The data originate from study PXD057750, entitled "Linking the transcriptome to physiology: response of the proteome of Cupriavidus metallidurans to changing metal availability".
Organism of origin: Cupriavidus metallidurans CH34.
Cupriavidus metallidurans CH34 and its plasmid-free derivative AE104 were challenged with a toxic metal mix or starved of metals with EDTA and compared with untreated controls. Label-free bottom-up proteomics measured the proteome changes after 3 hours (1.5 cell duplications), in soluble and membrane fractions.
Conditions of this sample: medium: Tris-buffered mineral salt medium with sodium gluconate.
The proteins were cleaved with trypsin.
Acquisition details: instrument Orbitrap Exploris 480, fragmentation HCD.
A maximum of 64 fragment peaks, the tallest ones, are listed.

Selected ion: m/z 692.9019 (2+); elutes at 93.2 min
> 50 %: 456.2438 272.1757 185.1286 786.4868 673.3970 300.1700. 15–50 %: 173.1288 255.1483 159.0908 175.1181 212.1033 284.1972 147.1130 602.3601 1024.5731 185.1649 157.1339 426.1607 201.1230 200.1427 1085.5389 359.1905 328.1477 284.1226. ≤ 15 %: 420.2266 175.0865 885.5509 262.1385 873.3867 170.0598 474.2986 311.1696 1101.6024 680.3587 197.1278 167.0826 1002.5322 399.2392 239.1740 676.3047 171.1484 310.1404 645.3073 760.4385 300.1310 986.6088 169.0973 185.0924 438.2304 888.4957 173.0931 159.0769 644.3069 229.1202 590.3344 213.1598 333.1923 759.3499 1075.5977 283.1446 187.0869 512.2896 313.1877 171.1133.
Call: IAVVNQGLVASWK (prob. 99%)
Modified residues: none
Molecular formula: C64H105N17O17
Calculated mass: 1383.7874 Da
Matched intensity: 19%
Protein match: DUF4198 domain-containing protein (Rmet_5638, Q1LBH9)
Position in protein: 108-120
Organism: Cupriavidus metallidurans
Precursor neutral mass: 1383.789 Da
Order taken from the database: I1-A2, G7-L8, V9-A10
Assignments: y1 (147.1130); a2 (157.1339); immonium W (159.0908); b2 (185.1286); b3 (284.1972); y2 (333.1923); y3 (420.2266); y5 (590.3344); y7 (760.4385); y8 (888.4957); y9 (1002.5322); y10 (1101.6024)
Likely interfering peptide: TSDNAGDGTTTATVLAQSIVR, charge 3, m/z 693.35; its peaks: y1 (175.1181); y5 (602.3601); y6 (673.3970); y7 (786.4868); y8 (885.5509)